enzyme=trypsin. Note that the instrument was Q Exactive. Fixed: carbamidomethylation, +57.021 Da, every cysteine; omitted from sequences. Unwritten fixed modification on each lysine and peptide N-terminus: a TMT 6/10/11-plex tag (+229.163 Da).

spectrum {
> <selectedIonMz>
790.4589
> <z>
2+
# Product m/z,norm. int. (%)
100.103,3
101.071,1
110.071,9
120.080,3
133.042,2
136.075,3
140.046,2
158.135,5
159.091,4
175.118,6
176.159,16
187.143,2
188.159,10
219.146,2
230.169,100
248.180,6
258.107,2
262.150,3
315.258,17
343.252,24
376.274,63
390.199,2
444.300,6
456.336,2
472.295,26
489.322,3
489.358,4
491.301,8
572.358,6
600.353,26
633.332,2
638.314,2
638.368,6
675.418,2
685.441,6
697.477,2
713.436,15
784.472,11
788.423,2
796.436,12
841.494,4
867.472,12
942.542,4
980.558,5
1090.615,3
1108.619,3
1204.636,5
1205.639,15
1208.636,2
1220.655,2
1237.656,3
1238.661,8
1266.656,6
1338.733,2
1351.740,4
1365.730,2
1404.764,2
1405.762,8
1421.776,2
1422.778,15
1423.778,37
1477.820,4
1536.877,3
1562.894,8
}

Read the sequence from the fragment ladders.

Given a precursor m/z of 790.4589 and a charge of 2+, the neutral mass equals 1578.903 Da.

The y ions, taken from the C-terminus, build up from water plus a proton (19.018):
y1 376.274: +357.256 = K(+229.16)
y2 491.301: +115.027 = D
y3 638.368: +147.067 = F
y5 796.436: +158.068 = a mass that would fit A + S, or G + T
y6 867.472: +71.036 = A
y7 980.558: +113.086 = L/I
y8 1108.619: +128.061 = Q
y9 1237.656: +129.037 = E
From the last y ion to the whole peptide (MH+): 342.25 = L/I with the terminal +229.16

b series | from N-terminus | start H+ (1.007):
b1 343.252: +342.245 = L/I with the terminal +229.16
b2 472.295: +129.043 = E
b3 600.353: +128.058 = Q
b4 713.436: +113.083 = L/I
b5 784.472: +71.036 = A
b6 841.494: +57.022 = G
b7 942.542: +101.048 = T
b9 1204.636: +262.094 = a mass that would fit D + F, or M + M
Delta mass, final b ion to full peptide (MH+ minus water): 357.26 = K(+229.16)

Match: LEQLAGTFDK, calculated mass 1578.902 Da. The steps do not tell L from I, so the letters chosen there are not shown by the ladders.

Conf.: 99%
Annotated peaks:
* 101.07 = immonium Q
* 120.08 = immonium F
* 230.17 = cleaved tag
* 258.11 = int(EQ)
* 315.26 = a1
* 343.25 = b1
* 376.27 = y1
* 444.30 = a2
* 472.30 = b2
* 491.30 = y2
* 572.36 = a3
* 600.35 = b3
* 638.37 = y3
* 685.44 = a4
* 713.44 = b4
* 784.47 = b5
* 796.44 = y5
* 841.49 = b6
* 867.47 = y6
* 942.54 = b7
* 980.56 = y7
* 1108.62 = y8
* 1204.64 = b9
* 1237.66 = y9